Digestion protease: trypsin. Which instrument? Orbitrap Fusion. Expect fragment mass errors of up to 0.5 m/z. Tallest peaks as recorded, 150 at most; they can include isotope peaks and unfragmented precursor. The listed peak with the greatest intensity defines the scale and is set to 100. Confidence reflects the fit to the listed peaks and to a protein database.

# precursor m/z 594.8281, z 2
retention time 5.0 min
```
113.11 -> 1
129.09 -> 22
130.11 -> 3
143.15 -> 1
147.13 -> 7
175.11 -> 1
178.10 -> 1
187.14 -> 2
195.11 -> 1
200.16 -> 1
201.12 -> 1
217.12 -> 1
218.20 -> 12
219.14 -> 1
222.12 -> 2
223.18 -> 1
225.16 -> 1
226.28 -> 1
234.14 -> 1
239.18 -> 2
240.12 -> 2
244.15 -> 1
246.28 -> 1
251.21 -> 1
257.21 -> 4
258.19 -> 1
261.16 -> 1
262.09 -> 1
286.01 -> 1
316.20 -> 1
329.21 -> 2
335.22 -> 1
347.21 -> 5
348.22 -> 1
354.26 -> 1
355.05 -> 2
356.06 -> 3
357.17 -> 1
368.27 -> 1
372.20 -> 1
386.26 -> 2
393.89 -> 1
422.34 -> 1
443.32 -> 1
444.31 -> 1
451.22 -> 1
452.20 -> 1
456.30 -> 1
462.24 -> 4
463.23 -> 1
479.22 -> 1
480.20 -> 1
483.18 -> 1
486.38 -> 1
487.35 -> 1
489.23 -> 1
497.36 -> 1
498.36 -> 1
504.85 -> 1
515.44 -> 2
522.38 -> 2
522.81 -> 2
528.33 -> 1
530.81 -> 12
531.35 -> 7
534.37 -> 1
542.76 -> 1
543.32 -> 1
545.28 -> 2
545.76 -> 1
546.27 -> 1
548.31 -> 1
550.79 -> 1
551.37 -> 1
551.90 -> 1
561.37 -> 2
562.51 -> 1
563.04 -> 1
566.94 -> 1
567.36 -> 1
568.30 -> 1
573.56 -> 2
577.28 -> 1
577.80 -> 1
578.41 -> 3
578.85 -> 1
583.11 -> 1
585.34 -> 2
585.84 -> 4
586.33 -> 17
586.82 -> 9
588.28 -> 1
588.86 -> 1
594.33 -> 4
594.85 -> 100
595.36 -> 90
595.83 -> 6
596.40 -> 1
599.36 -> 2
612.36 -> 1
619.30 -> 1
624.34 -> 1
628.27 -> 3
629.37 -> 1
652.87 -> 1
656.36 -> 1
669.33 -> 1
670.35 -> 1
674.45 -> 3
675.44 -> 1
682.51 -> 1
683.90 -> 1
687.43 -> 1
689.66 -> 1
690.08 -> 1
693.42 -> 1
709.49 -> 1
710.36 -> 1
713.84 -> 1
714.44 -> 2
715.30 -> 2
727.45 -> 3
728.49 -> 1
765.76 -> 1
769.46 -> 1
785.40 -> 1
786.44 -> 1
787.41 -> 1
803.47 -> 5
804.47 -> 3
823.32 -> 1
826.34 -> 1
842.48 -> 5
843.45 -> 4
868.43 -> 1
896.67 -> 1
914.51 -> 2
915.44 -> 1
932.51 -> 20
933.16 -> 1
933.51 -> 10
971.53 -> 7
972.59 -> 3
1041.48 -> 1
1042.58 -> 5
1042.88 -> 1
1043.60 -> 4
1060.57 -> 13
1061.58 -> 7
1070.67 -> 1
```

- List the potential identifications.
  KKEELVDEAK [confident]

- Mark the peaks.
  129.09 is y1-H2O | 147.13 is y1 | 200.16 is y2-H2O | 218.20 is y2 | 239.18 is b2-H2O | 240.12 is b2-NH3 | 257.21 is b2 | 329.21 is y3-H2O | 347.21 is y3 | 368.27 is b3-H2O | 386.26 is b3 | 462.24 is y4 | 463.23 is y4+i | 497.36 is b4-H2O | 498.36 is b4-NH3 | 515.44 is b4 | 530.81 is y9²⁺ | 543.32 is y5-H2O | 561.37 is y5 | 562.51 is y5+i | 585.84 is prec-H2O²⁺ | 628.27 is b5 | 629.37 is b5+i | 656.36 is y6-H2O | 674.45 is y6 | 675.44 is y6+i | 709.49 is b6-H2O | 727.45 is b6 | 728.49 is b6+i | 785.40 is y7-H2O | 786.44 is y7-NH3 | 787.41 is y7-NH3+i | 803.47 is y7 | 804.47 is y7+i | 842.48 is b7 | 914.51 is y8-H2O | 915.44 is y8-H2O+i | 932.51 is y8 | 971.53 is b8 | 972.59 is b8+i | 1042.58 is b9 | 1060.57 is y9 | 1061.58 is y9+i

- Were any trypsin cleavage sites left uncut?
  Yes: after K1 and K2 (2 in all).

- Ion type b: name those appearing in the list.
  b2, b3, b4, b5, b6, b7, b8 and b9.